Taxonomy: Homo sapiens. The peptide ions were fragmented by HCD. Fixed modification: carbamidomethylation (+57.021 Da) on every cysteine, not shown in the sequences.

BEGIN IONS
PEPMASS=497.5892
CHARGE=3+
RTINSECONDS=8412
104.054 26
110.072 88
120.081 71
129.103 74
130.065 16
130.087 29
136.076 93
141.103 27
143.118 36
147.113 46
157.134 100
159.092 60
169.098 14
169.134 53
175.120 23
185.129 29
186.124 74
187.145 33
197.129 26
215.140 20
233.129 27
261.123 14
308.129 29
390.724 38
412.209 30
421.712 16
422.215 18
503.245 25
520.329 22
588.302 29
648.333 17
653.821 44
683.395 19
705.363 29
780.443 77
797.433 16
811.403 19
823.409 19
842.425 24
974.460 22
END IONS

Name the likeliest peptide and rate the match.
{"ALMGLYHGQ(+0.98)VLCK": "99%"}

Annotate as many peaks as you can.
{"104.05": "imm. M", "110.07": "imm. H", "129.10": "y1-18", "130.09": "y1-17", "136.08": "imm. Y", "147.11": "y1", "157.13": "a2", "185.13": "b2", "421.71": "y7^2", "422.22": "b8^2", "503.25": "y8^2", "588.30": "y10^2", "648.33": "y5", "653.82": "y11^2", "705.36": "y6", "842.43": "y7"}